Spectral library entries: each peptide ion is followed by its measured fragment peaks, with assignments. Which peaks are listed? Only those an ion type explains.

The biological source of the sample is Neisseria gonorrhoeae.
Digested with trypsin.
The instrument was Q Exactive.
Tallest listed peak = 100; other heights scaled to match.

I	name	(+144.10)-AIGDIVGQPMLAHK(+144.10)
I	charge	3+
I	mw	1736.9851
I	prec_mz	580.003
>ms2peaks
[110.072, 16] = imm. H
[145.109, 12] = intact tag
[201.106, 8] = int(PM-CO)
[229.100, 7] = int(PM)
[291.215, 42] = y1
[329.231, 4] = b2
[342.184, 4] = int(PML)
[386.252, 5] = b3
[428.274, 39] = y2
[499.316, 20] = y3
[501.279, 100] = b4
[550.281, 3] = int(PMLAH)
[586.370, 5] = a5
[612.397, 16] = y4
[614.363, 54] = b5
[713.432, 21] = b6
[743.439, 7] = y5
[770.453, 10] = b7
[840.488, 32] = y6
[898.510, 14] = b8
[951.522, 5] = y7-NH3
//
Confidence: 99%

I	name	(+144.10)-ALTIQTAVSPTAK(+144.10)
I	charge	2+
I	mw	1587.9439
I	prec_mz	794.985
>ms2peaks
[145.109, 63] = intact tag
[188.152, 12] = a1
[216.146, 20] = b1
[291.215, 100] = y1
[329.231, 13] = b2
[362.252, 19] = y2
[412.268, 40] = b3-H2O
[430.278, 21] = b3
[445.291, 10] = y3-H2O
[525.354, 14] = b4-H2O
[543.363, 14] = b4
[560.350, 53] = y4
[647.384, 45] = y5
[671.421, 13] = b5
[754.455, 8] = b6-H2O
[772.474, 17] = b6
[786.463, 9] = prec-NH3++
[817.487, 11] = y7
[825.490, 8] = b7-H2O
[918.535, 47] = y8
[1029.598, 11] = b9
//
Confidence: 90%

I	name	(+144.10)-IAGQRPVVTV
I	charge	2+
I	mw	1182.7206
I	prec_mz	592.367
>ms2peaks
[145.109, 55] = intact tag
[219.134, 9] = y2
[230.198, 9] = a1
[258.193, 12] = b1
[653.385, 22] = b5-NH3
[670.413, 11] = b5
[855.505, 17] = y8
[866.540, 23] = b7
[926.542, 100] = y9
[965.602, 21] = b8
[1066.648, 11] = b9
//
Confidence: 99%